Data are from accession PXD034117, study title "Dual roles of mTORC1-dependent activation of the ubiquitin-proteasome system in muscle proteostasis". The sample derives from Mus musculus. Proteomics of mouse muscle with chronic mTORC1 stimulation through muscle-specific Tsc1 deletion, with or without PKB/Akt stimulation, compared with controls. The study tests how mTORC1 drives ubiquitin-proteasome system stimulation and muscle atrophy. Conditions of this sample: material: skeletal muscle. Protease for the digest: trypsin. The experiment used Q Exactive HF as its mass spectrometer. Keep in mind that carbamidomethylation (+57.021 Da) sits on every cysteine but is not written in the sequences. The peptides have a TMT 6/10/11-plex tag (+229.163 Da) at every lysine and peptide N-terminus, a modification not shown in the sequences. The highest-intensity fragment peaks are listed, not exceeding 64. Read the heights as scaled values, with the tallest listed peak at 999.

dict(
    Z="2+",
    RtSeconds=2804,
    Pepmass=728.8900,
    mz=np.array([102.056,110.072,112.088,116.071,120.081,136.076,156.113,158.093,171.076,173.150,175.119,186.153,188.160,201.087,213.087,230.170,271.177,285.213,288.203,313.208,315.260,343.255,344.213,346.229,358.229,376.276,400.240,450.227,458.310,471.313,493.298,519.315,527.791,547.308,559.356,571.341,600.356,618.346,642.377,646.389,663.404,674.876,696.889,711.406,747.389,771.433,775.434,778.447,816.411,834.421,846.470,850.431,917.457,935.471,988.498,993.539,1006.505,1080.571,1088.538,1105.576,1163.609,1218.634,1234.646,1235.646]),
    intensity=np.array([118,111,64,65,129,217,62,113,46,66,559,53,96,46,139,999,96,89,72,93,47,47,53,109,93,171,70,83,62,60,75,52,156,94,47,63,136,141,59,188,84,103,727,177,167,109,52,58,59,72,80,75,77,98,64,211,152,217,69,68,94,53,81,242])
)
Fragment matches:
- 175.119: y1
- 288.203: y2
- 458.310: y4
- 559.356: y5
- 646.389: y6
- 775.434: y7
- 846.470: y8
- 993.539: y9
- 1080.571: y10
- 158.093: y1-NH3
- 271.177: y2-NH3
- 400.240: b2-CH4SO
- 547.308: b3-CH4SO
- 618.346: b4-CH4SO
- 747.389: b5-CH4SO
- 834.421: b6-CH4SO
- 935.471: b7-CH4SO
- 1006.505: b8-CH4SO
- 1105.576: b9-CH4SO
- 696.889: prec-CH4SO^2
- 102.056: imm. E
- 112.088: imm. R-NH3
- 120.081: imm. F
- 230.170: cleaved tag
Shortlist:
- M(ox)SFAESTAVLR: 99%
Modifications: oxidation on M1
Chemical formula: C60[13C]4H106N15[15N]O20S
Theoretical neutral mass: 1455.7595 Da
Precursor error: +4.1 ppm
Intensity explained: 56%
Bond coverage: 9 of 10
Protein match: Titin (Ttn, A2ASS6)
Residues: 5236-5246
Species: Mus musculus
Residues the ladder does not order: A8-V9